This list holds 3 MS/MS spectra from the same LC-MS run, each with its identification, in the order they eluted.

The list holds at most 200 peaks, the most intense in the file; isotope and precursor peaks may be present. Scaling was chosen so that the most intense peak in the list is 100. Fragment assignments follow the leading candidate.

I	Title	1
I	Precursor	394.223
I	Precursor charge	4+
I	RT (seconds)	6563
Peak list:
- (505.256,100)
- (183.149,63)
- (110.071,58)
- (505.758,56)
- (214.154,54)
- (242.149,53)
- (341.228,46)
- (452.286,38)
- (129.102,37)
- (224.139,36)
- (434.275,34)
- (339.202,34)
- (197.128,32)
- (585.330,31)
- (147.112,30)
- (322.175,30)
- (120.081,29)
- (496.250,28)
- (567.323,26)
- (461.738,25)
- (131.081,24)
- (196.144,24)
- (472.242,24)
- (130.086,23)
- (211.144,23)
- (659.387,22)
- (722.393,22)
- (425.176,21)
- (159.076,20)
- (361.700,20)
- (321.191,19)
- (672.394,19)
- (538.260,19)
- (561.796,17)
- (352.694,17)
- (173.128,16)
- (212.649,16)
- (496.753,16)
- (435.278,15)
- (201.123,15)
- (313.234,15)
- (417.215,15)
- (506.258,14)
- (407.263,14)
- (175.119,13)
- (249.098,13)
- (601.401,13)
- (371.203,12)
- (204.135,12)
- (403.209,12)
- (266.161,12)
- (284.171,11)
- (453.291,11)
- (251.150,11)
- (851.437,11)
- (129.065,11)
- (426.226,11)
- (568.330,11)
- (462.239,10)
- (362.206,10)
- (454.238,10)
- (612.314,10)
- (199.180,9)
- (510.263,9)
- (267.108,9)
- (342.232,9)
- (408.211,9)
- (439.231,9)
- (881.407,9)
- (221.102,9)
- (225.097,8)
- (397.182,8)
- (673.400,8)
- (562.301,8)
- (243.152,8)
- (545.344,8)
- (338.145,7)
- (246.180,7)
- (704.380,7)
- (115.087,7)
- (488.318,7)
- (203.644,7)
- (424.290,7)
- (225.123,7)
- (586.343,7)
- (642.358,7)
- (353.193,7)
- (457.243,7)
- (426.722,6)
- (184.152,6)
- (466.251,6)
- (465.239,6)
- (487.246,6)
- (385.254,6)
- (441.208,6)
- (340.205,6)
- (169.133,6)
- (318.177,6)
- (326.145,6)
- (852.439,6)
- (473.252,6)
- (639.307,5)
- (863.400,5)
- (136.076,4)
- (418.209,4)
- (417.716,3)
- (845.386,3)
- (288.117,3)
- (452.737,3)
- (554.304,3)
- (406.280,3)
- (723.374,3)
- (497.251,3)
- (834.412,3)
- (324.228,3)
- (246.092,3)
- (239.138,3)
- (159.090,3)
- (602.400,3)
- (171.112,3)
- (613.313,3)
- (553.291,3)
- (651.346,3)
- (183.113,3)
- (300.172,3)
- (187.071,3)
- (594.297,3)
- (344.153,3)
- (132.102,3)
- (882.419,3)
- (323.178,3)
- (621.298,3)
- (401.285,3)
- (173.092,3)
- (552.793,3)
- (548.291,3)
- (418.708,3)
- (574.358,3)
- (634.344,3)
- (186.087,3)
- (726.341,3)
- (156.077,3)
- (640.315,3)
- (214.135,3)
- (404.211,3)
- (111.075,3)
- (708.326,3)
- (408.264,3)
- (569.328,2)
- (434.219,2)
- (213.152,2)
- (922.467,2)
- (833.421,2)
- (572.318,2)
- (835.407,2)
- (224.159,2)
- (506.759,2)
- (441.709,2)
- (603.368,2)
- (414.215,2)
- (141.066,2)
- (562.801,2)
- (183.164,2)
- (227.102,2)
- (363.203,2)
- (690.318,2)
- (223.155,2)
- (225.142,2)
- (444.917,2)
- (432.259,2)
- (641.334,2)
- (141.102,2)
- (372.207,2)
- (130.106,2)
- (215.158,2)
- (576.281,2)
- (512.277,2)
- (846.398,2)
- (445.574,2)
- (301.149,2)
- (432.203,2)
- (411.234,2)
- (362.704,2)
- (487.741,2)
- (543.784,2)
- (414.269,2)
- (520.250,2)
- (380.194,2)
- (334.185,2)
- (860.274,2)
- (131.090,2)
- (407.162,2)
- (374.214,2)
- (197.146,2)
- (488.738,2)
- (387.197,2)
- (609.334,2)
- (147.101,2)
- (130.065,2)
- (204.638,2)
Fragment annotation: 505.256 = y9²⁺, 183.149 = internal IP-CO, 110.071 = imm(H), 505.758 = y9²⁺+i, 214.154 = a2, 242.149 = b2, 452.286 = b4, 129.102 = y1-H2O, 224.139 = b2-H2O, 434.275 = b4-H2O, 339.202 = b3, 585.330 = y5, 147.112 = y1, 322.175 = b3-NH3, 496.250 = y9-H2O²⁺, 567.323 = y5-H2O, 461.738 = y8²⁺, 131.081 = internal SA-CO, 130.086 = y1-NH3, 211.144 = internal IP, 722.393 = y6, 425.176 = internal SAEH, 159.076 = internal SA, 361.700 = y6²⁺, 321.191 = b3-H2O, 561.796 = y10²⁺, 352.694 = y6-H2O²⁺, 173.128 = internal IS-CO, 496.753 = y9-H2O²⁺+i, 435.278 = b4-H2O+i, 201.123 = internal IS, 417.215 = y7-H2O²⁺, 506.258 = y9²⁺+2i, 249.098 = internal EH-H2O, 371.203 = y3, 266.161 = y2-H2O, 284.171 = y2, 453.291 = b4+i, 251.150 = internal HL, 851.437 = y7, 426.226 = y7²⁺, 568.330 = y5-H2O+i, 462.239 = y8²⁺+i, 362.206 = y13⁴⁺, 454.238 = y4-H2O, 267.108 = internal EH, 439.231 = internal HLTS, 225.097 = internal SH, 562.301 = y10²⁺+i, 243.152 = b2+i, 338.145 = internal AEH, 704.380 = y6-H2O, 424.290 = a4, 225.123 = b2-NH3, 353.193 = y3-H2O, 184.152 = internal IP-CO+i, 340.205 = b3+i, 326.145 = internal TSH, 852.439 = y7+i, 417.716 = y7-H2O²⁺+i, 288.117 = internal SAE, 452.737 = y8-H2O²⁺, 497.251 = y9-H2O²⁺+2i, 834.412 = y7-NH3, 324.228 = internal IPI, 553.291 = y10-H2O²⁺+i, 183.113 = internal IS-H2O, 323.178 = b3-NH3+i, 552.793 = y10-H2O²⁺, 111.075 = imm(H)+i, 922.467 = y8, 833.421 = y7-H2O, 506.759 = y9²⁺+3i, 141.066 = internal SA-H2O, 562.801 = y10²⁺+2i, 223.155 = internal HL-CO, 444.917 = y12³⁺, 372.207 = y3+i, 130.106 = y1-H2O+i, 215.158 = a2+i, 380.194 = internal EHL, 131.090 = y1-NH3+i, 609.334 = y11-H2O²⁺
Ranked matches:
1) QIPIISAEHLTSHK | confident

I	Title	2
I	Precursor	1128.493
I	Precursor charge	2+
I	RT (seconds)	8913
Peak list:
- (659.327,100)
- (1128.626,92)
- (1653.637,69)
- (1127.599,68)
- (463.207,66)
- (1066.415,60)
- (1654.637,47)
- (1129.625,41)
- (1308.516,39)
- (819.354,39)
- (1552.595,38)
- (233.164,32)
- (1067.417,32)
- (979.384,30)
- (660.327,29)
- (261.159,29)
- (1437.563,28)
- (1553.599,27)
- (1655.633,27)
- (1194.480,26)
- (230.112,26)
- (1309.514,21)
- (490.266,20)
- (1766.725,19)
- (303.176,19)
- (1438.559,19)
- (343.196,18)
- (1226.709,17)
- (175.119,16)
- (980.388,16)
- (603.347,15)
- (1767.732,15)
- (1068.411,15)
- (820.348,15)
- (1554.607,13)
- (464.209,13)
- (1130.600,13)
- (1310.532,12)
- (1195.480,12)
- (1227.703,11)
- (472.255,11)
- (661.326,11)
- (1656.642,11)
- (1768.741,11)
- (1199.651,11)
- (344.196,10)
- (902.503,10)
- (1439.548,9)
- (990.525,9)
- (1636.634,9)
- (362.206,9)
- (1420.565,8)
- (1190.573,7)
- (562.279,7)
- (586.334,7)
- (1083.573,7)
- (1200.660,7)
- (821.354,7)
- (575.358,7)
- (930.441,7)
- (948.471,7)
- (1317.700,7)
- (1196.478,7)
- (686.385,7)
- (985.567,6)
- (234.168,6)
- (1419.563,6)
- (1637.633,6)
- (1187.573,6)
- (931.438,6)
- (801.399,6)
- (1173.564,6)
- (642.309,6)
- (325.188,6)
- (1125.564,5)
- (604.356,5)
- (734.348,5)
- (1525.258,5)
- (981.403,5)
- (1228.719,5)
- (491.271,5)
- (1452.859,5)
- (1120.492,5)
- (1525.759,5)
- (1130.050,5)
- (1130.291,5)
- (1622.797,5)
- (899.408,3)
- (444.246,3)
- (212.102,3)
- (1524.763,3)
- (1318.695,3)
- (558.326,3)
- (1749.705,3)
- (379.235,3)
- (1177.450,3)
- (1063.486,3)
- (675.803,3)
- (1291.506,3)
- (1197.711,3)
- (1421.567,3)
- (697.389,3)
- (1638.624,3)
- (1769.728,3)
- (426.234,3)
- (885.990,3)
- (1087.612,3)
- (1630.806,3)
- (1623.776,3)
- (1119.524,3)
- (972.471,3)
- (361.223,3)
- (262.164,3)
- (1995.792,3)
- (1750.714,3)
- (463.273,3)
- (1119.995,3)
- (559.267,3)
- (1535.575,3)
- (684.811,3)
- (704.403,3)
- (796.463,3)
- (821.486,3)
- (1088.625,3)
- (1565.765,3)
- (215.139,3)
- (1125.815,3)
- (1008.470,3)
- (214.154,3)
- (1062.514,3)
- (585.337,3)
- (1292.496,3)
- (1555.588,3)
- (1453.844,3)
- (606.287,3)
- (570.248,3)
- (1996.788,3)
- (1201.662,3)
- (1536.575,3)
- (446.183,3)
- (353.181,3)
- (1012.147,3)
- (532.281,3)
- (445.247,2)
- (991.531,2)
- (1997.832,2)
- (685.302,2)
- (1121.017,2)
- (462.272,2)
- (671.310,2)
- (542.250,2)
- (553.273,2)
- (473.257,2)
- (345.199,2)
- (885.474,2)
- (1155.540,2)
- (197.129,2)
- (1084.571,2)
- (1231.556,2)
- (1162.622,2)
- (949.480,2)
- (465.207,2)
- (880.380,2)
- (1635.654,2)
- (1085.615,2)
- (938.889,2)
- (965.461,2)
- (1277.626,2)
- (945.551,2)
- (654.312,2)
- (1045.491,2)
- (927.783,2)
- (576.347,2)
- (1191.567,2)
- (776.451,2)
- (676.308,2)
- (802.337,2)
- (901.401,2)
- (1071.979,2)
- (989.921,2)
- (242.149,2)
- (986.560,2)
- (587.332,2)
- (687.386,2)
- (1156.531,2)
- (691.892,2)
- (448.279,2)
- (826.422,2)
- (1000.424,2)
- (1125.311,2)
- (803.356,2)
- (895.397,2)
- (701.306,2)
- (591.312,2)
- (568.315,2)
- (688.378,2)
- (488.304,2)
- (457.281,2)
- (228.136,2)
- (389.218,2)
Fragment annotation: 659.327 = y5, 1653.637 = y13, 463.207 = y3, 1066.415 = y8, 1654.637 = y13+i, 1308.516 = y10, 819.354 = y6, 1552.595 = y12, 233.164 = a2, 1067.417 = y8+i, 979.384 = y7, 660.327 = y5+i, 261.159 = b2, 1437.563 = y11, 1553.599 = y12+i, 1655.633 = y13+2i, 1194.480 = y9, 230.112 = internal TQ, 1309.514 = y10+i, 490.266 = b4, 1766.725 = y14, 303.176 = y2, 1438.559 = y11+i, 343.196 = internal ITQ, 175.119 = y1, 980.388 = y7+i, 603.347 = b5, 1767.732 = y14+i, 1068.411 = y8+2i, 1554.607 = y12+2i, 464.209 = y3+i, 1195.480 = y9+i, 472.255 = b4-H2O, 661.326 = y5+2i, 1656.642 = y13+3i, 1768.741 = y14+2i, 1636.634 = y13-NH3, 362.206 = b3, 1420.565 = y11-NH3, 1190.573 = b10, 562.279 = y4, 586.334 = b5-NH3, 575.358 = a5, 930.441 = b8-H2O, 948.471 = b8, 1196.478 = y9+2i, 686.385 = b6-H2O, 234.168 = a2+i, 1419.563 = y11-H2O, 1637.633 = y13-NH3+i, 931.438 = b8-H2O+i, 801.399 = b7-H2O, 642.309 = y5-NH3, 325.188 = internal ITQ-H2O, 491.271 = b4+i, 1120.492 = precursor-NH3²⁺+i, 444.246 = internal TQLT, 212.102 = internal TQ-H2O, 1749.705 = y14-NH3, 1177.450 = y9-NH3, 1291.506 = y10-NH3, 1421.567 = y11-NH3+i, 1638.624 = y13-NH3+2i, 262.164 = b2+i, 1995.792 = y16, 1750.714 = y14-NH3+i, 1119.995 = precursor-NH3²⁺, 1535.575 = y12-NH3, 704.403 = b6, 215.139 = internal IT, 214.154 = internal QL-CO, 1062.514 = b9, 585.337 = b5-H2O, 1996.788 = y16+i, 1536.575 = y12-NH3+i, 446.183 = y3-NH3, 462.272 = a4, 473.257 = b4-H2O+i, 197.129 = internal PV, 949.480 = b8+i, 465.207 = y3+2i, 1635.654 = y13-H2O, 938.889 = y15-H2O²⁺, 1045.491 = b9-NH3, 1191.567 = b10+i, 802.337 = y6-NH3, 989.921 = y16-NH3²⁺, 242.149 = internal QL, 687.386 = b6-H2O+i
Ranked matches:
1) FITQLTDENQSC(cam)C(cam)PVC(cam)QR | confident

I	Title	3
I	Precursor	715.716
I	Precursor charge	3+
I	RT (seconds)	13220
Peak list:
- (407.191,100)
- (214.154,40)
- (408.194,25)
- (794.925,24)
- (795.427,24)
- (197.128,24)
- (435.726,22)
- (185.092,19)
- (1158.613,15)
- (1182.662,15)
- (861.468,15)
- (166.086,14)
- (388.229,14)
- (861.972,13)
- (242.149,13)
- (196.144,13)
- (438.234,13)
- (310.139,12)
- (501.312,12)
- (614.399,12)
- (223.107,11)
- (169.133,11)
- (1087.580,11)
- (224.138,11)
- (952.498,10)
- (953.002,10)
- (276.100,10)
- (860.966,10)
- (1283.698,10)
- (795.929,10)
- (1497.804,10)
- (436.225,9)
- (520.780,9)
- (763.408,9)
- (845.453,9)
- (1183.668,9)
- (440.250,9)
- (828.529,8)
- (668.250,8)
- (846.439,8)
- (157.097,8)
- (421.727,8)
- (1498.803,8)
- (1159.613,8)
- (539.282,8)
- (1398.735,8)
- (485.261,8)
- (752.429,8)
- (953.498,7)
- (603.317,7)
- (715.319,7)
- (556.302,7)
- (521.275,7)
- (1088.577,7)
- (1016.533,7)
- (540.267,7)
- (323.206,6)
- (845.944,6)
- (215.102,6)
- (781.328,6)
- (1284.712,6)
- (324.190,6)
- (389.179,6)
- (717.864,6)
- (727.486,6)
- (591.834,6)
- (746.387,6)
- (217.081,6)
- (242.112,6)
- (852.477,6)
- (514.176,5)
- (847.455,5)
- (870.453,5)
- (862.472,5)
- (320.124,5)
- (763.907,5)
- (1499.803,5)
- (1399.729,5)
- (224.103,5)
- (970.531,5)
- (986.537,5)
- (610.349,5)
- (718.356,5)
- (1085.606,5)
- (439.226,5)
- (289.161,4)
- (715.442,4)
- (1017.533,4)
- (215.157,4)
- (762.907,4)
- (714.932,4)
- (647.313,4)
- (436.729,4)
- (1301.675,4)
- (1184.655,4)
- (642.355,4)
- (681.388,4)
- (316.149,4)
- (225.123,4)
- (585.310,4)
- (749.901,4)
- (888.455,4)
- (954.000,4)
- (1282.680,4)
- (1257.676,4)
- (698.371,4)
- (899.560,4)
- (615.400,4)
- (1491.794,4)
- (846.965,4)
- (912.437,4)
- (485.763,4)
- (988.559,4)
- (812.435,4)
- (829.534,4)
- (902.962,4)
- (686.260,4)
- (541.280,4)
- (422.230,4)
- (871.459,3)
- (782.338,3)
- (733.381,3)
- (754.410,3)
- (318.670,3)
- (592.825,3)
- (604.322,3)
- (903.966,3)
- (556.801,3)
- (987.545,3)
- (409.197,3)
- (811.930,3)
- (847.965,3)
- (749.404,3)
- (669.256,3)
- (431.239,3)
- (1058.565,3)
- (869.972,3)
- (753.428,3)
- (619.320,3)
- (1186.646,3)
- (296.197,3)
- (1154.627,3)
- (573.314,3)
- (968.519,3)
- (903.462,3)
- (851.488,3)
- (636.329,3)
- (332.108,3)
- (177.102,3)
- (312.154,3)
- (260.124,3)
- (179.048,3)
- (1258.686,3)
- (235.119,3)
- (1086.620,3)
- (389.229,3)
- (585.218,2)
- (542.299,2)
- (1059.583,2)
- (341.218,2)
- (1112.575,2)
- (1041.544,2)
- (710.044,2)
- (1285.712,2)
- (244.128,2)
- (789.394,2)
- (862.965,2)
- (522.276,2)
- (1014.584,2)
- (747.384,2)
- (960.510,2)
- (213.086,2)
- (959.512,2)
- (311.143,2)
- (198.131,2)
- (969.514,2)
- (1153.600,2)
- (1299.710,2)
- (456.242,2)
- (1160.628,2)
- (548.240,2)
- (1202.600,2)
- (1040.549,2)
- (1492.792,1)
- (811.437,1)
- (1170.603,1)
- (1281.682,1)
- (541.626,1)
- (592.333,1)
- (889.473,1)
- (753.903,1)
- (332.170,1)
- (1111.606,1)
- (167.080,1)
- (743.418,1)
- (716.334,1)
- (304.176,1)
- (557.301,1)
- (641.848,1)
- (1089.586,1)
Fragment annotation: 407.191 = y4, 214.154 = a2, 408.194 = y4+i, 794.925 = y16²⁺, 795.427 = y16²⁺+i, 197.128 = internal PV, 435.726 = b8-H2O²⁺, 185.092 = internal PS, 1158.613 = y12, 861.468 = b17-NH3²⁺, 166.086 = y1, 861.972 = b17-NH3²⁺+i, 242.149 = b2, 438.234 = b4-H2O, 310.139 = y3, 223.107 = y2, 169.133 = internal PV-CO, 1087.580 = y11, 224.138 = b2-H2O, 952.498 = y19²⁺, 953.002 = y19²⁺+i, 860.966 = b17-H2O²⁺, 795.929 = y16²⁺+2i, 436.225 = b8-H2O²⁺+i, 520.780 = b10-H2O²⁺, 763.408 = b15-NH3²⁺, 845.453 = y17²⁺, 440.250 = internal KDPV, 846.439 = y8, 157.097 = internal PS-CO, 1159.613 = y12+i, 539.282 = b5-H2O, 485.261 = b9-H2O²⁺, 953.498 = y19²⁺+2i, 603.317 = y6, 556.302 = b11-H2O²⁺, 1088.577 = y11+i, 1016.533 = y10, 540.267 = b5-NH3, 323.206 = b3-H2O, 215.102 = internal VD, 324.190 = b3-NH3, 389.179 = y4-H2O, 217.081 = internal DT, 242.112 = internal PSG, 870.453 = b8-H2O, 862.472 = b17-NH3²⁺+2i, 763.907 = b15-NH3²⁺+i, 224.103 = internal PSG-H2O, 1017.533 = y10+i, 215.157 = a2+i, 762.907 = b15-H2O²⁺, 436.729 = b8-H2O²⁺+2i, 316.149 = internal VDT, 225.123 = b2-NH3, 585.310 = y6-H2O, 888.455 = b8, 954.000 = y19²⁺+3i, 1282.680 = b13-NH3, 1257.676 = y13, 1491.794 = y15, 485.763 = b9-H2O²⁺+i, 812.435 = b16-NH3²⁺+i, 902.962 = y18²⁺, 871.459 = b8-H2O+i, 733.381 = b7-H2O, 604.322 = y6+i, 903.966 = y18²⁺+2i, 556.801 = b11-H2O²⁺+i, 409.197 = y4+2i, 811.930 = b16-NH3²⁺, 431.239 = internal PPHV, 1058.565 = b10, 869.972 = b17²⁺, 573.314 = internal PPHVAA, 903.462 = y18²⁺+i, 636.329 = b6-H2O, 312.154 = internal DPV, 1258.686 = y13+i, 235.119 = internal PH, 341.218 = b3, 1112.575 = b11-NH3, 1041.544 = b10-NH3, 710.044 = precursor-NH3³⁺, 244.128 = internal KD, 960.510 = y9+i, 213.086 = internal DP, 959.512 = y9, 311.143 = y3+i, 198.131 = internal PV+i, 1299.710 = b13, 456.242 = b4, 1040.549 = b10-H2O, 1492.792 = y15+i, 811.437 = b16-H2O²⁺, 1281.682 = b13-H2O, 332.170 = internal PPH, 167.080 = internal PS-H2O, 557.301 = b11-H2O²⁺+2i, 641.848 = b13-NH3²⁺, 1089.586 = y11+2i
Ranked matches:
1) QIVDTPPHVAAGLKDPVPSGF | confident

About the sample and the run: This one is from Homo sapiens. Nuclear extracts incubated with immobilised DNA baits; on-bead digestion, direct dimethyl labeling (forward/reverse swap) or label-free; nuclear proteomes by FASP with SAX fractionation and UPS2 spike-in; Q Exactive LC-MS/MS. The sample: strain: K562; treatment: none (nuclear proteome); extract: nuclear extract, FASP digest; method: label-free, SAX fractionation; fraction: SAX pH 11. Acquired with HCD fragmentation.